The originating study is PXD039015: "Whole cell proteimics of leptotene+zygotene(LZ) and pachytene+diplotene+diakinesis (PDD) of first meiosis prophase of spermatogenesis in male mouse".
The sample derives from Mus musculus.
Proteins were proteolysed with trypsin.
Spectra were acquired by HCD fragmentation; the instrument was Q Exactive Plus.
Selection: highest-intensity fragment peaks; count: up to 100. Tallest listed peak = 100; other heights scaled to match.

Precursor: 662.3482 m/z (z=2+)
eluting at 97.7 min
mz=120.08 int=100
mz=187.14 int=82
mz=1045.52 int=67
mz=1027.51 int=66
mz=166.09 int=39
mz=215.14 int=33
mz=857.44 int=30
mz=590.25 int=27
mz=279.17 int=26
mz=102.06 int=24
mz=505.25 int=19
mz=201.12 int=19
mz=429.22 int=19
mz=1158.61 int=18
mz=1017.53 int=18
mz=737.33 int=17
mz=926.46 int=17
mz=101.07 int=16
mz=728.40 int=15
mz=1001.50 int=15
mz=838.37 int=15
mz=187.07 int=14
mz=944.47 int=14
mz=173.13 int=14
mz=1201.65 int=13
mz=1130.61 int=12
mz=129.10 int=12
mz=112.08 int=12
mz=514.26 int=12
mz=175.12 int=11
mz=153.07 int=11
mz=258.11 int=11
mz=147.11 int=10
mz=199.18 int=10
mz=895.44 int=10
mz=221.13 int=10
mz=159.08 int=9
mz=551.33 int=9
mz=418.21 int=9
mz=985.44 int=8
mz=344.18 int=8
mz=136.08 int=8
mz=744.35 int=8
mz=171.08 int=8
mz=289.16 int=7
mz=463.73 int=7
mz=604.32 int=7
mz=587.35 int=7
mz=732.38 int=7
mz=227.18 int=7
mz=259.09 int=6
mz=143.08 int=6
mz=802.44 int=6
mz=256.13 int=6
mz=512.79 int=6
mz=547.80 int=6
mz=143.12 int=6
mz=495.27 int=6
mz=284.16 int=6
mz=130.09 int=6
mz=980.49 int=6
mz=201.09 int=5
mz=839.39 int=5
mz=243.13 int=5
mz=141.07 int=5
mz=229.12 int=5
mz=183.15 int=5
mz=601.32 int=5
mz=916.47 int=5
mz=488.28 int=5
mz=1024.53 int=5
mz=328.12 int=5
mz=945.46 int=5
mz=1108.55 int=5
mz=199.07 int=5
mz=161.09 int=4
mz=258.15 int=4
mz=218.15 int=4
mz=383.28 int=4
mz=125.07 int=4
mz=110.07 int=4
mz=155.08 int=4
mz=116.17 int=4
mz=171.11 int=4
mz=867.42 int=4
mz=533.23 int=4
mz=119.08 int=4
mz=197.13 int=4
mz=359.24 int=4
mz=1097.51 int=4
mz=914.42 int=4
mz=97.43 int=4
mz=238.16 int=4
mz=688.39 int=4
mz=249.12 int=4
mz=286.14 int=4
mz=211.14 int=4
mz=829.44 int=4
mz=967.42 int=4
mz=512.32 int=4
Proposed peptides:
  ILRESEESTLF | 99%
Modified residues: none
Chemical formula: C58H94N14O21
Calculated monoisotopic mass: 1322.6718 Da
Precursor mass error: +7.6 ppm
Explained intensity: 41%
Cleavages seen: 8 of 10
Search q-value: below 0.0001
Taxon: Mus musculus
Fragment assignments: 102.06: imm E, 120.08: imm F, 166.09: y1, 199.18: a2, 227.18: b2, 279.17: y2, 383.28: b3, 429.22: b7++, 463.73: b8-H2O++, 512.32: b4, 514.26: b9-H2O++, 728.40: b6, 829.44: a7, 857.44: b7, 926.46: b8-H2O, 944.47: b8, 1027.51: b9-H2O, 1045.52: b9, 1097.51: y9, 1130.61: a10, 1158.61: b10